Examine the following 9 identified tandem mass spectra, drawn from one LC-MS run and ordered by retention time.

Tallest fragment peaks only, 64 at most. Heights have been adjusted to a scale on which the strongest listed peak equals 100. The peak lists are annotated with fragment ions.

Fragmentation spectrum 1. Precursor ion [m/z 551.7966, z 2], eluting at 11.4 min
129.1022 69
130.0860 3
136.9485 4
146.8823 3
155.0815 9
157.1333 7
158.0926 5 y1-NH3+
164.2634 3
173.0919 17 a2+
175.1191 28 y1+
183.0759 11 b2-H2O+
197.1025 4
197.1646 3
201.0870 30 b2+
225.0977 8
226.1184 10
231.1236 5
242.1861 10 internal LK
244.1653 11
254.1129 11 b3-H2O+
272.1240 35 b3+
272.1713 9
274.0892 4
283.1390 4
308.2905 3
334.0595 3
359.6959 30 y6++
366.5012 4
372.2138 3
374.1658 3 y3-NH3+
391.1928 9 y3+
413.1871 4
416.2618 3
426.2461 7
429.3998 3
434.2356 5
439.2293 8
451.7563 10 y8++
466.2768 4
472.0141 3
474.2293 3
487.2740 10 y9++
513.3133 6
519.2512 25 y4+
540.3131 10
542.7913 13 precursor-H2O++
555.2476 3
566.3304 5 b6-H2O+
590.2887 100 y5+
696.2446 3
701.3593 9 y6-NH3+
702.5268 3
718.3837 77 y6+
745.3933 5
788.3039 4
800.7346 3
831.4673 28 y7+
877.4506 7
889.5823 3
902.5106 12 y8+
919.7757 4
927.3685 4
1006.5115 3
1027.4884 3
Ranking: {"EAALKAQSER": 0.99}
Molecular formula: C45H79N15O17
Monoisotopic mass: 1101.5778 Da
Precursor error: +0.7 ppm
Bonds covered: 8 of 9

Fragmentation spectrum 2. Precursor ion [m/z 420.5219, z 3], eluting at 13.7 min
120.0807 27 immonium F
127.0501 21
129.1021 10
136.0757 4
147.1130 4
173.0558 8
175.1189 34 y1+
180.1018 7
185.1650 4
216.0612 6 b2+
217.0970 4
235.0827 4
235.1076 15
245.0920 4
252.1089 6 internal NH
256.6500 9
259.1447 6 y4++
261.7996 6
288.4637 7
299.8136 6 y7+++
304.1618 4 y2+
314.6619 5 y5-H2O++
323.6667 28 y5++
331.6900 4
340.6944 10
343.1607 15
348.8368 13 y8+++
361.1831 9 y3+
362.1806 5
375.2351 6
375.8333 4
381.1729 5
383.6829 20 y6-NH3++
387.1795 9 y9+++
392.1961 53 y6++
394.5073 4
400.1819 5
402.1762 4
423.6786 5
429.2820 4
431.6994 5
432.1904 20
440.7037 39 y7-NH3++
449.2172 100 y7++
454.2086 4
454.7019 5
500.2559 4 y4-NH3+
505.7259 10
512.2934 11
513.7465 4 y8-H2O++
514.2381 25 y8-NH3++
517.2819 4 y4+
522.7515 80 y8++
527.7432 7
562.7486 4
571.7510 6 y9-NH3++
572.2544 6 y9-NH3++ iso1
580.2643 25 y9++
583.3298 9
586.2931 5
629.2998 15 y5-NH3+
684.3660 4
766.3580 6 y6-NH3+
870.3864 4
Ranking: {"[+43.0058]-GDFNHERGER": 0.99}
Molecular formula: C50H74N20O19
Monoisotopic mass: 1258.5439 Da
Precursor error: -0.0 ppm
Bonds covered: 9 of 9

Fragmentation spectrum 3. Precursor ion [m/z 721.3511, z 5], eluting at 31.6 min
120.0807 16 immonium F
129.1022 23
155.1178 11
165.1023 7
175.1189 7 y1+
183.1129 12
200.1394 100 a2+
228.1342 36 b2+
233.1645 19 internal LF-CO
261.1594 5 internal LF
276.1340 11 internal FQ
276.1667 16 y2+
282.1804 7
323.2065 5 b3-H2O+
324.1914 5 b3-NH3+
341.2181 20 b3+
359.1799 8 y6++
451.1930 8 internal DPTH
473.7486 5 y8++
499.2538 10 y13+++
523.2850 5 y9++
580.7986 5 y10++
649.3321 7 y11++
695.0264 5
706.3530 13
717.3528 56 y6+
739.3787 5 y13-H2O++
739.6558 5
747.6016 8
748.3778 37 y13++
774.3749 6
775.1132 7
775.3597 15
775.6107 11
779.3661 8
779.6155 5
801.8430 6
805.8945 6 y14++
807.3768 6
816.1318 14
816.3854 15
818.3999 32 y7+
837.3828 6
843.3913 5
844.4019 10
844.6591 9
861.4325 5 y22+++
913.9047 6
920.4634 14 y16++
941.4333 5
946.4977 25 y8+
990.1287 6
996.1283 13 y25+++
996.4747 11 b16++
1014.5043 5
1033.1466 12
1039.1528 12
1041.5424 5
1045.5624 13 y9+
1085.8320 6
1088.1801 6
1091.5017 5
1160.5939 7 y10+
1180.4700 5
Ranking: {"NLLFQDC[+57.0215]EKEQDNKTKDPTHDVKTPNTETR isolated at M+1": 0.90}
Molecular formula: C150H241N45O56S
Monoisotopic mass: 3600.7115 Da
Bonds covered: 15 of 29

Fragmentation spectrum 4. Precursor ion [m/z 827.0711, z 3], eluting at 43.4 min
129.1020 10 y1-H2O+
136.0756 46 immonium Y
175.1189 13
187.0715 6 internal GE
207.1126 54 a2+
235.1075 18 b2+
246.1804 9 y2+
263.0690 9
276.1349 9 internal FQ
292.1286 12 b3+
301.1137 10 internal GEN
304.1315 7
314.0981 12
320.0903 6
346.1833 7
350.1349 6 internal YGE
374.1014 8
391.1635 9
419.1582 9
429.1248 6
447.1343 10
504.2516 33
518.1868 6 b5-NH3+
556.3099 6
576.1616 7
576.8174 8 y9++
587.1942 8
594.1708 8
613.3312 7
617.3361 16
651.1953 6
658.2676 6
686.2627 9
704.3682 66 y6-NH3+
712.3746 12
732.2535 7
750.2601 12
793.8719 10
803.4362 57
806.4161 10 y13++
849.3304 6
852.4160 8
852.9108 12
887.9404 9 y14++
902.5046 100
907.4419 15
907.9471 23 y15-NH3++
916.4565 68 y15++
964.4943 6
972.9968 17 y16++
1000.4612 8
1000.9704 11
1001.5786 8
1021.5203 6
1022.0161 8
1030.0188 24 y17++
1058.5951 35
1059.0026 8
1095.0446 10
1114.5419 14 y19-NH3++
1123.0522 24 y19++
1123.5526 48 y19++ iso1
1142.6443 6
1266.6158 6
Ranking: {"AYGENIGYSEKDRFQGRFDVK": 0.90}
Molecular formula: C110H163N31O35
Monoisotopic mass: 2478.1928 Da
Precursor error: -0.5 ppm
Bonds covered: 9 of 20
Probably co-isolated: DSEDM[+15.9949]GVVVSLGTGNR, charge 2, m/z 826.38; its peaks: 175.1189 [y1+], 346.1833 [y3+], 447.1343 [b4+], 504.2516 [y5+], 594.1708 [b5+], 617.3361 [y6+], 651.1953 [b6+], 750.2601 [b7+], 803.4362 [y8+], 849.3304 [b8+], 902.5046 [y9+], 1001.5786 [y10+], 1058.5951 [y11+]

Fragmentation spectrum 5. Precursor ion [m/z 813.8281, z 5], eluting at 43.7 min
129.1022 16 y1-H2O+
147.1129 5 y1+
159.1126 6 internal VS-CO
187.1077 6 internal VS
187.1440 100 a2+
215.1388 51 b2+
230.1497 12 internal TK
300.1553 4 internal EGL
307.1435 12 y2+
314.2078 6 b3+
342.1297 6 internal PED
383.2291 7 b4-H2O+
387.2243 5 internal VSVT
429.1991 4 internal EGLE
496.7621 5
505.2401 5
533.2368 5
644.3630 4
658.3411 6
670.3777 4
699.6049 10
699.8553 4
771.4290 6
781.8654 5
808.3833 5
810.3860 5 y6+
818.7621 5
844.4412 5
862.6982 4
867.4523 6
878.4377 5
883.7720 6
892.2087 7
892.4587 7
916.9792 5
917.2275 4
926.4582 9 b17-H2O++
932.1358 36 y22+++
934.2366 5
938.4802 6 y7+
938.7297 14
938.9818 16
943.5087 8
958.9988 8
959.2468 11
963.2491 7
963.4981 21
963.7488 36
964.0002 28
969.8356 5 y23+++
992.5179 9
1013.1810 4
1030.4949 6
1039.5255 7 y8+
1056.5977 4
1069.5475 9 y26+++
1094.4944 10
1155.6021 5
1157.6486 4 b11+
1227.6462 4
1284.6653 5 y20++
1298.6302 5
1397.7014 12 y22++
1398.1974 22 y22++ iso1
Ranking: {"TLVSVTKEGLELPEDEEEKKKQEEKKTKFENLC[+57.0215]K isolated at M+1": 0.85, "anything else": 0.15}
Molecular formula: C176H295N45O62S
Monoisotopic mass: 4063.1035 Da
Bonds covered: 11 of 33

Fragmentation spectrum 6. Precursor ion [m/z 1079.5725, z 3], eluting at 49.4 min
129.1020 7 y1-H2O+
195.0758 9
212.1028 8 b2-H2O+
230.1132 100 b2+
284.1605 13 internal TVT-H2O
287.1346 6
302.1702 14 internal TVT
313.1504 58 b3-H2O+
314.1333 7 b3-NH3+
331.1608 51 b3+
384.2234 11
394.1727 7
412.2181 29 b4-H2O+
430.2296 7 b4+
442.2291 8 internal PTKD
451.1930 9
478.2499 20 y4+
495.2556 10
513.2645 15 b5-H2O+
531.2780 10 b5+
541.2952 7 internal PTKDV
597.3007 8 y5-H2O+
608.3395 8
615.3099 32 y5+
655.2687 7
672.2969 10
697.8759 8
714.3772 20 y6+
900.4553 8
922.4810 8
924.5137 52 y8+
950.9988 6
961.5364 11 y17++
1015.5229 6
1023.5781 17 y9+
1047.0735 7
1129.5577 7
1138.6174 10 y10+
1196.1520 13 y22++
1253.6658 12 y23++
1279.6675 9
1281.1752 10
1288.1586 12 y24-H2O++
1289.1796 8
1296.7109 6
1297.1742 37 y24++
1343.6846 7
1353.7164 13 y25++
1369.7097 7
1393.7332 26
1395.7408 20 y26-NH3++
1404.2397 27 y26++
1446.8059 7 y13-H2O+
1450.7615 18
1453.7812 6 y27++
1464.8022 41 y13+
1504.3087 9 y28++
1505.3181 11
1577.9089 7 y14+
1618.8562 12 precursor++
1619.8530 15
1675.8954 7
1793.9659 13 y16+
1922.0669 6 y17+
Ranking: {"TQTVTISDNANAVKSEIPTKDVPIVHTETK": 0.99}
Molecular formula: C139H234N38O50
Monoisotopic mass: 3235.6936 Da
Precursor error: +0.6 ppm
Bonds covered: 17 of 29

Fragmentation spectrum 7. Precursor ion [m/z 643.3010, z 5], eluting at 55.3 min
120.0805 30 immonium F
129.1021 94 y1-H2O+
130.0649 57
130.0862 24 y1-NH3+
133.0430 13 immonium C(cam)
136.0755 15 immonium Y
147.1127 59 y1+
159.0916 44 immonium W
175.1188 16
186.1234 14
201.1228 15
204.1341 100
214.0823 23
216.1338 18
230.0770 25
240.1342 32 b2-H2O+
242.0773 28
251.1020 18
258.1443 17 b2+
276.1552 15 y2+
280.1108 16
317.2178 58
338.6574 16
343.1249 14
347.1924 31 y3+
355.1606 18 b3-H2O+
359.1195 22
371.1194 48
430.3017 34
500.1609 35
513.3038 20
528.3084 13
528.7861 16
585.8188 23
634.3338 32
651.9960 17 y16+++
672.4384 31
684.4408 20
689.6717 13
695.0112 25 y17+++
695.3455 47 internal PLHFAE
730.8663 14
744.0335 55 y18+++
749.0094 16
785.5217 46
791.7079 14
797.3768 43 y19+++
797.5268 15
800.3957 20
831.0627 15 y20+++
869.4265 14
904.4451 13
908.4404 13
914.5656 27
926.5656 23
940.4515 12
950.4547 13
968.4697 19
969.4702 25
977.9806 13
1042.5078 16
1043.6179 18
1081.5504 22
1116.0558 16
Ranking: {"EKDYWTC[+57.0215]FEVNEREEAERPLHFAEK": 0.90}
Molecular formula: C142H206N38O46S
Monoisotopic mass: 3211.4669 Da
Precursor error: +0.5 ppm
Bonds covered: 9 of 24

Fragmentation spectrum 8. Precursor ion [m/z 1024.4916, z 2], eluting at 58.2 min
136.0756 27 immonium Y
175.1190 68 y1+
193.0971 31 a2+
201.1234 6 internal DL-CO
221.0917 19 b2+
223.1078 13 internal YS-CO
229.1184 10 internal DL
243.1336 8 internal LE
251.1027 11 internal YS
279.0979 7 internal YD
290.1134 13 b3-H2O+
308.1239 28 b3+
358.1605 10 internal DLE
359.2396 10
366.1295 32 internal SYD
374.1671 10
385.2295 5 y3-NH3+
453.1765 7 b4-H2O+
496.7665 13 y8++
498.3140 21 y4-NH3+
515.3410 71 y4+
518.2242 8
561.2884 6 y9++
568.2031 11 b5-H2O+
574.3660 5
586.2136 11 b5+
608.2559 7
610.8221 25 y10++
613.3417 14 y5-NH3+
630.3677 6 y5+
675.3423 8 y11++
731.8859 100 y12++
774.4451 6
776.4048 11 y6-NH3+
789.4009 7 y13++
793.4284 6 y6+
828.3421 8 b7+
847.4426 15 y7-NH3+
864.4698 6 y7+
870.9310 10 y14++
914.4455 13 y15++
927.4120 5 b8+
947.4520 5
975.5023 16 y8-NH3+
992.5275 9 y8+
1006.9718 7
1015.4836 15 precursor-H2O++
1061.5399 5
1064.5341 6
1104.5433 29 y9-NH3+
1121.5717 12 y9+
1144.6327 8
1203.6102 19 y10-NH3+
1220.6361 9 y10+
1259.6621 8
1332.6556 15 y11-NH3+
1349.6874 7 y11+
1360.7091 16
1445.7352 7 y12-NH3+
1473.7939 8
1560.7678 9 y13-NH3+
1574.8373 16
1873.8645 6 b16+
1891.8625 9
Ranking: {"GYSYDLEVEQAYDLARR": 0.99}
Molecular formula: C90H134N24O31
Monoisotopic mass: 2046.9647 Da
Precursor error: +1.9 ppm
Bonds covered: 13 of 16
Probably co-isolated: STQGVTLTDLQEAEKTIGR, charge 2, m/z 1024.04; its peaks: 374.1671 [b4+], 574.3660 [y5+], 774.4451 [y7+], 1144.6327 [y10+], 1259.6621 [y11+], 1360.7091 [y12+], 1473.7939 [y13+], 1574.8373 [y14+]

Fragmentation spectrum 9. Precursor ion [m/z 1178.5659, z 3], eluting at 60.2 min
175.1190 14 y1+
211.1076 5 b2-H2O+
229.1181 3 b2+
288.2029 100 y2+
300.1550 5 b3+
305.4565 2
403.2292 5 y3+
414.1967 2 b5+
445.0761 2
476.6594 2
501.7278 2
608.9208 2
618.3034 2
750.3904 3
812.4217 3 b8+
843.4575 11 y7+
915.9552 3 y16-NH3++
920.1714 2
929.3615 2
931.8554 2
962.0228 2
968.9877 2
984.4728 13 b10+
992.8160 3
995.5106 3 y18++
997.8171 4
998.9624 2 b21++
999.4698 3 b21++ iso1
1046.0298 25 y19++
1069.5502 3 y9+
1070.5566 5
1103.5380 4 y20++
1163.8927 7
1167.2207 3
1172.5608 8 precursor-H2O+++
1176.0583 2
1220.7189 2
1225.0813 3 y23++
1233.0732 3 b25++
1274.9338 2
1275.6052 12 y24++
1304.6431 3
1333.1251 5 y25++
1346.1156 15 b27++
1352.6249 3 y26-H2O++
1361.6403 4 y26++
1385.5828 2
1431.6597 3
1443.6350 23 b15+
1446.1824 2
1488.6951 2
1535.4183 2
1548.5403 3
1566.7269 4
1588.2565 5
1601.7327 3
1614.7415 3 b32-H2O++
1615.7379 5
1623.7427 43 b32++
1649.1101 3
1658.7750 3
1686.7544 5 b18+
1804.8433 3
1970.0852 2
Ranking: {"[+42.0106]-SVAGGEIRGDTGGEDTAAPGRFSFSPEPTLEDIR": 0.99}
Molecular formula: C150H233N43O56
Monoisotopic mass: 3532.6706 Da
Precursor error: +1.5 ppm
Bonds covered: 17 of 33

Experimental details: Origin (species): Homo sapiens. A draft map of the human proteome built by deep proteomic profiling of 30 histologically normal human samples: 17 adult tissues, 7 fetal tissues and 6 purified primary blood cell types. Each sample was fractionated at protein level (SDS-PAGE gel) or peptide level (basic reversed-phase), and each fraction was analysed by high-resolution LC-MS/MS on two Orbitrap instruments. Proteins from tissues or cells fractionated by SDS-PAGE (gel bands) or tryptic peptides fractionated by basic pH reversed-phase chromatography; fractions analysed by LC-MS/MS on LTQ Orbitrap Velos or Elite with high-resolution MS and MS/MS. Sample details: clinical group: histologically normal; time: fetal; material: ovary; extract: basic reversed-phase peptide fractionation; method: basic reversed-phase fractionation, LTQ Orbitrap Elite; fraction: 05. Proteins were subjected to digestion with trypsin. Method used for fragmentation: HCD.